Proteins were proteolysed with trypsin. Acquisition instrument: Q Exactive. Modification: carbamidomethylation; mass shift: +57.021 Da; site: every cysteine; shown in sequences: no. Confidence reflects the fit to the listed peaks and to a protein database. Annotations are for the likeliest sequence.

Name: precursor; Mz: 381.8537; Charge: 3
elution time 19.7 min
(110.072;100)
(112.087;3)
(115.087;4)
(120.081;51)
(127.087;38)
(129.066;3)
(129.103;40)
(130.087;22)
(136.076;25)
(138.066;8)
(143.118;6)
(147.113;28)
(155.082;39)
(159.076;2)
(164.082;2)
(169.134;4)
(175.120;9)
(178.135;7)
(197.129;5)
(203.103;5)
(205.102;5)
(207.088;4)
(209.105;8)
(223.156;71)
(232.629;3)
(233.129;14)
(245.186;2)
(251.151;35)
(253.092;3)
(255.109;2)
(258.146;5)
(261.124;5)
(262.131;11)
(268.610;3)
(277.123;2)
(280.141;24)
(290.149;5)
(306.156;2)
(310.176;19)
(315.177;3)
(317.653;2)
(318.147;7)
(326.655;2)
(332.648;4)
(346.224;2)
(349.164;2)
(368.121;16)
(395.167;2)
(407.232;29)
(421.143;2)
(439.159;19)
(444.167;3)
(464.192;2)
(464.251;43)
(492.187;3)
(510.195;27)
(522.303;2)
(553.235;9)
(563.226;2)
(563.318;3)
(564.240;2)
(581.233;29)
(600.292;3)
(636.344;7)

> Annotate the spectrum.
110.072 = imm. H; 464.251 = y4; 129.103 = y1-H2O; 155.082 = int(GP); 127.087 = int(GP-CO); 581.233 = b6; 407.232 = y3; 147.113 = y1; 510.195 = b5; 136.076 = imm. Y; 280.141 = b3; 130.087 = y1-NH3; 310.176 = y2; 439.159 = int(AHN(deam)D); 368.121 = int(HN(deam)D); 233.129 = int(PY-CO); 262.131 = b3-H2O; 553.235 = a6; 209.105 = int(AH); 318.147 = int(GPY); 261.124 = int(PY); 115.087 = a2; 232.629 = y4++; 563.318 = y5; 492.187 = b5-H2O; 253.092 = int(HN(deam)); 563.226 = b6-H2O; 395.167 = b4

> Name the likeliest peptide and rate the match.
AAHN(deam)DAVGPYK
ID confidence: almost certain, 99%
Next best: none close